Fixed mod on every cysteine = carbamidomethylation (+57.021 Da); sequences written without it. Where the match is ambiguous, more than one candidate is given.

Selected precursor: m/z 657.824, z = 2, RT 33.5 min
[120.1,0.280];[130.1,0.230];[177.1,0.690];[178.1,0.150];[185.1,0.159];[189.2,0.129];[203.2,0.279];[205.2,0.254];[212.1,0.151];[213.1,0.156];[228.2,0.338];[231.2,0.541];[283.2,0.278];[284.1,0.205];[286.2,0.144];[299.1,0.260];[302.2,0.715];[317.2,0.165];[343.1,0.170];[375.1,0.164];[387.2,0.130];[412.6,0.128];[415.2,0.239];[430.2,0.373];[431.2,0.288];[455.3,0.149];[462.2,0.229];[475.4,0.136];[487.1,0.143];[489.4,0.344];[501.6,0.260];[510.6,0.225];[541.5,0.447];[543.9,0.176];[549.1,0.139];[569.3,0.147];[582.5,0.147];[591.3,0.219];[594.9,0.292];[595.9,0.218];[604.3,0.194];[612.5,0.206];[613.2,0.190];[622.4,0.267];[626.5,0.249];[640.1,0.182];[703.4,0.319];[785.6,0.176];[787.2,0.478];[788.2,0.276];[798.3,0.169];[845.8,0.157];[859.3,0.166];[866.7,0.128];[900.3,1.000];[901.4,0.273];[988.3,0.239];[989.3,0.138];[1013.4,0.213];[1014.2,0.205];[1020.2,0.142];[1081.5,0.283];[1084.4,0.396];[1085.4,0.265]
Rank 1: TEALLEDEQTR[+10.0083]
ID confidence: 99%
Elemental formula: C47[13C]6H89N11[15N]4O23 | Theoretical neutral mass: 1313.6338 Da | Explained intensity: 31% | Backbone bonds with an ion: 6 of 10 | Protein's organism: Sus scrofa | Observed mass: 1313.633 Da | Stretches of unproven order: T1-E2, E6-Q9
Labelled peaks:
[120.1,0.280] = none;[130.1,0.230] = none;[177.1,0.690] = none;[178.1,0.150] = none;[185.1,0.159] = y1;[189.2,0.129] = none;[203.2,0.279] = a2;[205.2,0.254] = none;[212.1,0.151] = none;[213.1,0.156] = b2-18;[228.2,0.338] = none;[231.2,0.541] = b2;[283.2,0.278] = none;[284.1,0.205] = none;[286.2,0.144] = y2;[299.1,0.260] = none;[302.2,0.715] = b3;[317.2,0.165] = none;[343.1,0.170] = none;[375.1,0.164] = none;[387.2,0.130] = a4;[412.6,0.128] = none;[415.2,0.239] = b4;[430.2,0.373] = none;[431.2,0.288] = none;[455.3,0.149] = none;[462.2,0.229] = none;[475.4,0.136] = none;[487.1,0.143] = none;[489.4,0.344] = none;[501.6,0.260] = none;[510.6,0.225] = none;[541.5,0.447] = none;[543.9,0.176] = none;[549.1,0.139] = none;[569.3,0.147] = none;[582.5,0.147] = none;[591.3,0.219] = none;[594.9,0.292] = none;[595.9,0.218] = none;[604.3,0.194] = none;[612.5,0.206] = none;[613.2,0.190] = none;[622.4,0.267] = none;[626.5,0.249] = none;[640.1,0.182] = none;[703.4,0.319] = none;[785.6,0.176] = none;[787.2,0.478] = y6;[788.2,0.276] = y6 isotope;[798.3,0.169] = none;[845.8,0.157] = none;[859.3,0.166] = none;[866.7,0.128] = none;[900.3,1.000] = y7;[901.4,0.273] = none;[988.3,0.239] = none;[989.3,0.138] = none;[1013.4,0.213] = y8;[1014.2,0.205] = none;[1020.2,0.142] = none;[1081.5,0.283] = none;[1084.4,0.396] = y9;[1085.4,0.265] = y9 isotope

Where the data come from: Sample source (organism): Sus scrofa domesticus. The sample: material: articular cartilage explant; medium: SILAC DMEM with 10% dialyzed FBS, heavy arginine and lysine. Digestion of the proteins employed trypsin. Spectra from Orbitrap Fusion Lumos, fragmentation method HCD. Fragments were measured at unit resolution, so match them within 0.5 m/z.